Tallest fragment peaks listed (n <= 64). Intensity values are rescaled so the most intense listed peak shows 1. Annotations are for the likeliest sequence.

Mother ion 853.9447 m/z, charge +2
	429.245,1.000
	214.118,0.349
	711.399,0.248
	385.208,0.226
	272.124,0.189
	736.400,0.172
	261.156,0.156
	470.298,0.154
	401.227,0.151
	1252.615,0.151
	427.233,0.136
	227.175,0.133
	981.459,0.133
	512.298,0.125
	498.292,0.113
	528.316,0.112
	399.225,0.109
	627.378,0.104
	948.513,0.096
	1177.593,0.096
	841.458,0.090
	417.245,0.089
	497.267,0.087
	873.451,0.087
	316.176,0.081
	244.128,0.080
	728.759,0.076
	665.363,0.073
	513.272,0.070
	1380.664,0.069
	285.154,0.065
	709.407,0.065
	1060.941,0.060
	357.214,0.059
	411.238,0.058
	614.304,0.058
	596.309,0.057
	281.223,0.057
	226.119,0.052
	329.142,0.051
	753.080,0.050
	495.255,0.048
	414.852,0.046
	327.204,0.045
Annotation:
y2 +NK: 261.156
y4 +GV: 417.245
y9: 981.459
y12 +GTI: 1252.615
y14 +GA: 1380.664
b2 +VN: 214.118
b3 +I: 327.204
y2-NH3: 244.128
y11-H2O: 1177.593
b6-NH3: 495.255
b7-NH3: 596.309
DGV internal: 272.124
NIG internal: 285.154
Proposed peptides:
1. VNIGAGTITANYDGVNK (confidence 80%)
2. something unlisted (confidence 20%)

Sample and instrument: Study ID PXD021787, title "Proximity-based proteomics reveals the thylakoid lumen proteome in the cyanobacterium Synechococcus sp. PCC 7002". Species in the dataset: Synechococcus sp. and Picosynechococcus sp. PCC 7002. Protein digestion was performed with trypsin. The instrument used was Q Exactive HF-X. The software merged each recognised isotope cluster into one peak at charge 1.